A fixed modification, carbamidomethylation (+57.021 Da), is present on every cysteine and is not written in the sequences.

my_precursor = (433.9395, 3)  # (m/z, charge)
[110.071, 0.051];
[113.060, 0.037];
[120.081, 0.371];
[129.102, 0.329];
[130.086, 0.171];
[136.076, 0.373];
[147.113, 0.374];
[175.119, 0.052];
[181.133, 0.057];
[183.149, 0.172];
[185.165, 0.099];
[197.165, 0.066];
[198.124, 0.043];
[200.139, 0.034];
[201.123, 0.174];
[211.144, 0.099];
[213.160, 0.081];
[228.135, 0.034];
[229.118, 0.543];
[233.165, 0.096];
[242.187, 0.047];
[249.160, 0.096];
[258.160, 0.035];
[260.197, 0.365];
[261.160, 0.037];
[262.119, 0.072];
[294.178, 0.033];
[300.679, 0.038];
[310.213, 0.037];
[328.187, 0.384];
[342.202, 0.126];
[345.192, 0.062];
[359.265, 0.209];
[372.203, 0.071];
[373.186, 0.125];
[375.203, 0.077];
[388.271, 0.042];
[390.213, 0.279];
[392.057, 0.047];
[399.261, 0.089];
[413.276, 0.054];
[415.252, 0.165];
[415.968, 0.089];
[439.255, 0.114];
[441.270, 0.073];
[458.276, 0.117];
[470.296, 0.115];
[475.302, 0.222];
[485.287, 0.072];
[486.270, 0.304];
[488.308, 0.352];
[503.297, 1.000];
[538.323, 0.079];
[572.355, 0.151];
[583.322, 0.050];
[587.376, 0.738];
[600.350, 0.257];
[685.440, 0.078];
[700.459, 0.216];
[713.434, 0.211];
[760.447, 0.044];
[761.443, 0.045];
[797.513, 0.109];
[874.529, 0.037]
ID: KFNLPIVEVIK
How sure: 0.99
PTMs: none
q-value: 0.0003
Stretches of unproven order: K1-N3
Labelled peaks:
imm F	120.081
y1-H2O	129.102
y1-NH3	130.086
y1	147.113
int LP-CO	183.149
int IV-CO	185.165
int NL-CO	200.139
int VE-CO	201.123
int LP	211.144
int IV	213.160
int NL	228.135
int VE	229.118
y2-H2O	242.187
b2-H2O	258.160
y2	260.197
int FN	262.119
b5++	300.679
int PIV	310.213
int VEV	328.187
int IVE	342.202
y3	359.265
b3-H2O	372.203
b3-NH3	373.186
int FNL	375.203
b3	390.213
y7++	399.261
int PIVE	439.255
int IVEV	441.270
y4-H2O	470.296
a4	475.302
b4-H2O	485.287
b4-NH3	486.270
y4	488.308
b4	503.297
int PIVEV	538.323
a5	572.355
b5-NH3	583.322
y5	587.376
b5	600.350
a6	685.440
y6	700.459
b6	713.434
y7	797.513

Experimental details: The proteins underwent trypsin digestion. Spectra were recorded on Orbitrap Exploris 480 using HCD fragmentation.